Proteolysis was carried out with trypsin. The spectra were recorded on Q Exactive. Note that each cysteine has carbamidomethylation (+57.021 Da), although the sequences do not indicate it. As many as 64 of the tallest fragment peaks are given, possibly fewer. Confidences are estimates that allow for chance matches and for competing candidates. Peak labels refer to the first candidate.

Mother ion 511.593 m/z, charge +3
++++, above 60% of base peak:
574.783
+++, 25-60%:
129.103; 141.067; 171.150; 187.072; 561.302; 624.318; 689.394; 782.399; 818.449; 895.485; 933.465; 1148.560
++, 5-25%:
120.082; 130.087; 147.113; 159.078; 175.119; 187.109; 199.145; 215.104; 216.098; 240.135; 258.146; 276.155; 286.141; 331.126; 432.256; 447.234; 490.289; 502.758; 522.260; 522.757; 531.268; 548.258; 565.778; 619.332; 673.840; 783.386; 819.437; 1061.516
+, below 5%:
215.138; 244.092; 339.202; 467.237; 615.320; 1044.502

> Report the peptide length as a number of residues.
14 residues.

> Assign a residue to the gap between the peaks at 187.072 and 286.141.
The gap comes to 99.069. The residue that fits is valine (V), residue mass 99.068.

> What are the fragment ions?
ion	m/z
y1	175.119
y4	432.256
y5	561.302
y6	689.394
y7	818.449
y8	933.465
y8++	467.237
y9	1061.516
y9++	531.268
y10	1148.560
y10++	574.783
y11++	624.318
b2	187.072
b3	286.141
y9-NH3	1044.502
y9-H2O++	522.260
y9-NH3++	522.757
y10-H2O++	565.778
y11-H2O++	615.320
a2	159.078
a3	258.146
internal VV-CO	171.150
internal VS	187.109
internal VV	199.145
internal DV	215.104
internal SQ	216.098
internal QD	244.092
internal SQD	331.126

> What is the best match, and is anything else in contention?
* ADVVSQDEKESGLR, confident, 99%

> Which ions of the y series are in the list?
y1, y4, y5, y6, y7, y8, y9, y10 and y11.

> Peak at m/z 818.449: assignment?
The peak at m/z 818.449 is y7: the last 7 residues (EKESGLR), charge 1+.

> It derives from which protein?
3-dehydroquinate synthase, chloroplastic (DHQS, Q8VYV7), residues 306 to 319; it is shared, with other genes numbering 2.

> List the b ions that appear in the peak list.
b2 and b3.